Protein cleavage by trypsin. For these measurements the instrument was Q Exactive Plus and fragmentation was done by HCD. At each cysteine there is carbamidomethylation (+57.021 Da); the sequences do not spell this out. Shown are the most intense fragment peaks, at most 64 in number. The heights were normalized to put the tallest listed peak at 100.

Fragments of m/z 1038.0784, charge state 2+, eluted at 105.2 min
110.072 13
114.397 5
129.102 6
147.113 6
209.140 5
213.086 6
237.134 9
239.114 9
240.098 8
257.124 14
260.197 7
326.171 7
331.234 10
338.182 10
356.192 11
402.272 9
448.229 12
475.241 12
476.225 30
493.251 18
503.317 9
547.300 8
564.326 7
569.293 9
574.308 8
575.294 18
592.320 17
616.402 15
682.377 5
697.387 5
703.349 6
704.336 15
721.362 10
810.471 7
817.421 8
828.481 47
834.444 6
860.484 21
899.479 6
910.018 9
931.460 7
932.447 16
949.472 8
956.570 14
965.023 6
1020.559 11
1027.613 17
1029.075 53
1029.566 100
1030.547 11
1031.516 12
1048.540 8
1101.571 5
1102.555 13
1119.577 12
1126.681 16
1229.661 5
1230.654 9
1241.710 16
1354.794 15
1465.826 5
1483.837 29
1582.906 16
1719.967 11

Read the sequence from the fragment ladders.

At charge 2+, a precursor m/z of 1038.0784 gives a neutral mass of 2074.142 Da.

y ions, from the C-terminus, starting at water plus a proton (19.018):
y1 147.113: +128.095 = K
y2 260.197: +113.084 = L/I
y3 331.234: +71.037 = A
y4 402.272: +71.038 = A
y5 503.317: +101.045 = T
y6 616.402: +113.085 = L/I
y8 828.481: +212.079 = possibly D + P
y9 956.570: +128.089 = K
y10 1027.613: +71.043 = A
y11 1126.681: +99.068 = V
y12 1241.710: +115.029 = D
y13 1354.794: +113.084 = L/I
y14 1483.837: +129.043 = E
y15 1582.906: +99.069 = V
y16 1719.967: +137.061 = H
Remaining mass between the last y ion and MH+: 355.18 = an open gap

The b series goes from the N-terminus, and its starting value is a proton (1.007):
b2 257.124: +256.117 = a gap consistent with Q + Q
b3 356.192: +99.068 = V
b4 493.251: +137.059 = H
b5 592.320: +99.069 = V
b6 721.362: +129.042 = E
b7 834.444: +113.082 = L/I
b8 949.472: +115.028 = D
b9 1048.540: +99.068 = V
b10 1119.577: +71.037 = A

Reading, N- to C-terminus: (256.117 Da)VHVELDVAK(212.079 Da)LTAALK (unresolved stretches are given as masses). Leu and Ile weigh the same, so both are written L.

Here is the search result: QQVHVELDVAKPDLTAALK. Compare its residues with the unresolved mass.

256.117 Da is QQ, whose residues add up to 256.117.
212.079 Da is PD, whose residues add up to 212.080.
The peptide's calculated mass is 2074.142 Da.

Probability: 0.99
Peak assignments: 110.072 (imm(H)), 129.102 (y1-H2O), 147.113 (y1), 209.140 (int VH-CO), 213.086 (int PD), 237.134 (int VH), 239.114 (b2-H2O), 240.098 (b2-NH3), 257.124 (b2), 260.197 (y2), 326.171 (int PDL), 331.234 (y3), 338.182 (b3-H2O), 356.192 (b3), 402.272 (y4), 475.241 (b4-H2O), 476.225 (b4-NH3), 493.251 (b4), 503.317 (y5), 564.326 (a5), 569.293 (int PDLTAA), 574.308 (b5-H2O), 575.294 (b5-NH3), 592.320 (b5), 616.402 (y6), 703.349 (b6-H2O), 704.336 (b6-NH3), 721.362 (b6), 810.471 (y8-H2O), 817.421 (b7-NH3), 828.481 (y8), 834.444 (b7), 860.484 (y16^2), 899.479 (b17-H2O^2), 910.018 (y17^2), 931.460 (b8-H2O), 932.447 (b8-NH3), 949.472 (b8), 956.570 (y9), 965.023 (b18^2), 1027.613 (y10), 1029.075 (precursor-H2O^2), 1029.566 (precursor-NH3^2), 1031.516 (b9-NH3), 1048.540 (b9), 1101.571 (b10-H2O), 1102.555 (b10-NH3), 1119.577 (b10), 1126.681 (y11), 1229.661 (b11-H2O), 1230.654 (b11-NH3), 1241.710 (y12), 1354.794 (y13), 1465.826 (y14-H2O), 1483.837 (y14), 1582.906 (y15), 1719.967 (y16)